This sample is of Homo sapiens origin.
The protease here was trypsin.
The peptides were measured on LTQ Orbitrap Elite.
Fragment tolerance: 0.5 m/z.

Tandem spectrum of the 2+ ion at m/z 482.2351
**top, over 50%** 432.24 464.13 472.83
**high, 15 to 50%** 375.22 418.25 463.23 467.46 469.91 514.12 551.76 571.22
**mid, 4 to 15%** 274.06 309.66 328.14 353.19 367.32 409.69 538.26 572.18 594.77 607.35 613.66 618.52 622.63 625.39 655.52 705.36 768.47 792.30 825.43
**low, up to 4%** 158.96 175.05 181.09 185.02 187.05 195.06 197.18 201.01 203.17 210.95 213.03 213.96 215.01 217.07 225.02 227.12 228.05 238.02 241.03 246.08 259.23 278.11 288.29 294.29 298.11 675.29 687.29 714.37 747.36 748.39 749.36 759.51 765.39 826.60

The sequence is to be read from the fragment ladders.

Given a precursor m/z of 482.2351 and a charge of 2+, the neutral mass equals 962.456 Da.

The y ions, taken from the C-terminus, build up from water plus a proton (19.018):
y 181.09: +162.07 = residues not identified by this step
y 278.11: +97.02 = P
y 375.22: +97.11 = P
y 432.24: +57.02 = G
y 618.52: +186.28 = W
y 705.36: +86.84 = S
Step from the last y ion to MH+: 258.10 = perhaps E + E

These singly charged ions give only part of the sequence: <gap 258.10>SWGPP<gap 162.07>.

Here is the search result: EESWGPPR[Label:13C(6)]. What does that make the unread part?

EE accounts for the 258.10 gap (calc. 258.085).
R[Label:13C(6)] accounts for the 162.07 gap (calc. 162.121).
Total: 962.455 Da calculated, 962.456 Da from the precursor.

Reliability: 99%
Peaks accounted for: 472.83 (p-H2O^2); 432.24 (y4); 375.22 (y3); 571.22 (b5-H2O); 514.12 (b4-H2O); 572.18 (b5-H2O M+1); 618.52 (y5); 705.36 (y6); 328.14 (b3-H2O); 181.09 (y1); 158.96 (Imm-W); 259.23 (b2); 687.29 (y6-H2O); 765.39 (b7-H2O); 278.11 (y2); 241.03 (b2-H2O)